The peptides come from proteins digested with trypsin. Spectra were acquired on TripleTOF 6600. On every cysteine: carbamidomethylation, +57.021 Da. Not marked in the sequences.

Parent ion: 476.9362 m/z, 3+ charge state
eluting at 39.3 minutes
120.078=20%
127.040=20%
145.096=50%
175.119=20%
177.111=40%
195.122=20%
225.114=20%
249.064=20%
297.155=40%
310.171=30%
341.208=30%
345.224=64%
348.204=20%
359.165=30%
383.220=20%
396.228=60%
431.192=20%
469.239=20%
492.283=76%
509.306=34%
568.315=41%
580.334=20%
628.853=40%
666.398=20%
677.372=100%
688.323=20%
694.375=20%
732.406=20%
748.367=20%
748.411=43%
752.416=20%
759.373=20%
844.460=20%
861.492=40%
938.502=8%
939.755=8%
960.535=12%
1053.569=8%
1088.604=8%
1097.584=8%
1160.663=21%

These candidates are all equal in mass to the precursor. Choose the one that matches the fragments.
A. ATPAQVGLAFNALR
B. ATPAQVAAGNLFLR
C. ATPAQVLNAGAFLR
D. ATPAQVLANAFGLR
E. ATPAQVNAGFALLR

D, which is ATPAQVLANAFGLR. Compare the matched b and y ions: 7 for A, 7 for B, 8 for C, 12 for D and 7 for E.

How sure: 99%
Peak annotations: {"y1": 175.119, "y3": 345.224, "y4": 492.283, "y6": 677.372, "y7": 748.411, "y8": 861.492, "y10": 1088.604, "y11++": 580.334, "y12++": 628.853, "b5": 469.239, "b6": 568.315, "b8": 752.416, "y8-NH3": 844.460, "a2": 145.096, "int(PAQ)": 297.155, "int(PAQVL)": 509.306}